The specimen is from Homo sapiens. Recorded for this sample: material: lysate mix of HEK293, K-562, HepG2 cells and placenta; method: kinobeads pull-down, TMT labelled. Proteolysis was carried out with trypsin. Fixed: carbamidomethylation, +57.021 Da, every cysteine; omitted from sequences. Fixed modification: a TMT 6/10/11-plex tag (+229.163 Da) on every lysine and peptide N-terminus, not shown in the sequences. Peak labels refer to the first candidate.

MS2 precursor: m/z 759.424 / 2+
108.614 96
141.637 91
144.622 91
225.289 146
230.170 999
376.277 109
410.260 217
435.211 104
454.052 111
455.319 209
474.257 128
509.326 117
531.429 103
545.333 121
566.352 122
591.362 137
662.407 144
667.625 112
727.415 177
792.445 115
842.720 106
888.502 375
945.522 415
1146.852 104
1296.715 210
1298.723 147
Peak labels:
- y1 +K, 376.277
- y4 +GGT, 591.362
- y5 +A, 662.407
- y7 +PE, 888.502
- y8 +G, 945.522
- b2 +PM[Oxidation], 474.257
- b2-CH4SO, 410.260
- b4-CH4SO, 566.352
- b6-CH4SO, 792.445
- a3, 545.333
- tag ion, 230.170
Call: PM[Oxidation]VGPEAGGTK (95%)
Mods: oxidation on M2 | Calculated monoisotopic mass: 1516.8325 Da | Matched intensity: 60% | Cleavages seen: 6 of 10 | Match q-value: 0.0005 | Protein match: STE20-like serine/threonine-protein kinase (SLK, Q9H2G2) | Location: 588-598 | Protein's organism: Homo sapiens